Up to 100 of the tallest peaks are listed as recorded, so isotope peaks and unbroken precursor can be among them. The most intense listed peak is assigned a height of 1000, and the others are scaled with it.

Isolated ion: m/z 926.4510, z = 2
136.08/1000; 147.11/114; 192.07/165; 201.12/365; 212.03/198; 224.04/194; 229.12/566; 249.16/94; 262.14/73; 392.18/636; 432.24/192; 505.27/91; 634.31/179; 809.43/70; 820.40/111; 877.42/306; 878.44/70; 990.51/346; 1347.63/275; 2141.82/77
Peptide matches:
1) DLYIDNQLGSVSDGLDK | secure, 99%
Modified residues: none
Chemical formula: C79H126N20O31
Mass error: -1.3 ppm
Matched intensity: 83%
Backbone bonds with an ion: 10 of 16
Source protein: Putative membrane protein YdgH (ydgH, P96706)
Protein positions: 460-476
Interpreted peaks:
136.08	Y immonium
147.11	y1
201.12	a2
229.12	b2
262.14	y2
392.18	b3
432.24	y4
505.27	b4
634.31	y6
820.40	y8
877.42	y9
990.51	y10
1347.63	y13

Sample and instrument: The sample originates from Bacillus subtilis subsp. subtilis str. 168. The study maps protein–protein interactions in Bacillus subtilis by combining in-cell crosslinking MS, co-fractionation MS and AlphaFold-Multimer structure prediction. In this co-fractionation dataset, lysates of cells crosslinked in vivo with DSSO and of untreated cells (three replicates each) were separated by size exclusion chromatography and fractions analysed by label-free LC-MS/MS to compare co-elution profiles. Recorded for this sample: strain: 168. Proteolytic enzyme: trypsin. Acquired on Q Exactive.